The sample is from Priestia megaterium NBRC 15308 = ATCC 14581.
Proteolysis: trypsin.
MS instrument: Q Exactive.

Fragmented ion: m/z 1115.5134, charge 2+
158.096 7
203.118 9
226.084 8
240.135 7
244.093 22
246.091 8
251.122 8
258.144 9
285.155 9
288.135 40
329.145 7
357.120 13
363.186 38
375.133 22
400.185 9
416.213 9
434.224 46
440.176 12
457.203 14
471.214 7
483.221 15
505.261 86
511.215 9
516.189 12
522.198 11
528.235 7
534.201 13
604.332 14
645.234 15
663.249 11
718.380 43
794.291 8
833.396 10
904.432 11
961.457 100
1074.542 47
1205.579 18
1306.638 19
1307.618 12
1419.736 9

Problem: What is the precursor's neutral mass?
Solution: Multiplying (m/z − 1.00728) by 2 gives a neutral mass of 2229.012 Da.

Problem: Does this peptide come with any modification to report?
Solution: Negative.

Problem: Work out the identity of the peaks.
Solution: 363.19 y3; 434.22 y4; 505.26 y5; 604.33 y6; 718.38 y7; 833.40 y8; 904.43 y9; 961.46 y10; 1074.54 y11; 1205.58 y12; 1306.64 y13; 1419.74 y14; 258.14 y2-H2O; 416.21 y4-H2O; 288.14 b3-H2O; 534.20 b5-NH3; 663.25 b6-NH3; 794.29 b7-NH3; 226.08 int. NE-H2O; 244.09 int. NE; 246.09 int. MN; 285.16 int. NVA; 329.15 int. DNV; 357.12 int. MNE-H2O; 375.13 int. MNE; 400.19 int. ADNV; 522.20 int. FMNE

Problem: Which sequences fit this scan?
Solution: GTFMNEMLTMIGADNVAASEK
Conf.: firm